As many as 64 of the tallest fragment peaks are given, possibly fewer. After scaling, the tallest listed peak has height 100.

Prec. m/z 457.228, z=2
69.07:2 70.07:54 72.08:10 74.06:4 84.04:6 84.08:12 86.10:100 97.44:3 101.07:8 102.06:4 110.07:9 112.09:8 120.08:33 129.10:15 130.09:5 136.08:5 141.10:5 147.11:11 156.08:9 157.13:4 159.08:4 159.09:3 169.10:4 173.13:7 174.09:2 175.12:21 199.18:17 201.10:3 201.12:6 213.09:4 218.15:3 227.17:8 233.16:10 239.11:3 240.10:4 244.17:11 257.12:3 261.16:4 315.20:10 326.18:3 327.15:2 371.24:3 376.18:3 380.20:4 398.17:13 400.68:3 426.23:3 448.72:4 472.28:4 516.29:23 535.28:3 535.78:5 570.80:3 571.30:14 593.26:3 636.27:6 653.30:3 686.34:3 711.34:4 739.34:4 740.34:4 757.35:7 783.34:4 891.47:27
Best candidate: LFDVGGQR + a sodium ion in place of a proton (+21.982 Da) (site open)
Confidence in the match: 90%
Fragment assignments:
72.08  V immonium
84.04  Q-NH3 immonium
86.10  L/I immonium
101.07  Q immonium
112.09  R-NH3 immonium
120.08  F immonium
175.12  y1
233.16  a2
261.16  b2
327.15  y6^2
398.17  b3
400.68  y7^2
448.72  p-NH3^2
516.29  y5
593.26  b6-H2O
636.27  y6-NH3
653.30  y6
711.34  a7
739.34  b7
783.34  y7-NH3

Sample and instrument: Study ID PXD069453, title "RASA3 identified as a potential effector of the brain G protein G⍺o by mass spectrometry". Organism of origin: Mus musculus. Recorded for this sample: material: whole brain lysate immunoprecipitate; treatment: anti-Gαo IP, GTPγS; dose: 100 µM nucleotide; extract: gel plug in-gel tryptic digest. Digested with trypsin. Fragmentation: HCD; instrument: Q Exactive Plus.